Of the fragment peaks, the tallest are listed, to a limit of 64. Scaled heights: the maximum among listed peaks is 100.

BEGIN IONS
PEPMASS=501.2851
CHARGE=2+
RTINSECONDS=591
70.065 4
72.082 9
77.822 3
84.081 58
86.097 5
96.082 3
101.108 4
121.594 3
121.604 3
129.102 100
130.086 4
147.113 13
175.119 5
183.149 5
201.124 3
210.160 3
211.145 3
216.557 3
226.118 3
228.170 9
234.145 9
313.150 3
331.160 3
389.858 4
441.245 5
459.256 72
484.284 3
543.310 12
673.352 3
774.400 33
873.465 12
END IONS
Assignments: 147.113 is y1, 234.145 is y2, 459.256 is y5, 673.352 is y7, 774.400 is y8, 873.465 is y9, 228.170 is b2, 543.310 is b5, 129.102 is y1-18, 130.086 is y1-17, 441.245 is y5-18, 210.160 is b2-18, 211.145 is b2-17, 101.108 is a1, 201.124 is internal VT, 226.118 is internal PGA, 313.150 is internal PGAS, 70.065 is imm P, 72.082 is imm V, 84.081 is imm K-17
Proposed sequence: KVTVDPGASK
Confidence: 0.99
Chemical formula: C43H76N12O15 | Calculated mass: 1000.5553 Da | Intensity explained: 90% | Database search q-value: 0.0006 | Protein: Electron transfer flavoprotein subunit beta (fixA, Q0RDG6) | Protein's organism: Frankia alni | Observed mass: 1000.556 Da

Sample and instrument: Taxon: Frankia alni. Recorded for this sample: strain: ACN14a. The proteins had been digested by trypsin. MS instrument: Q Exactive HF.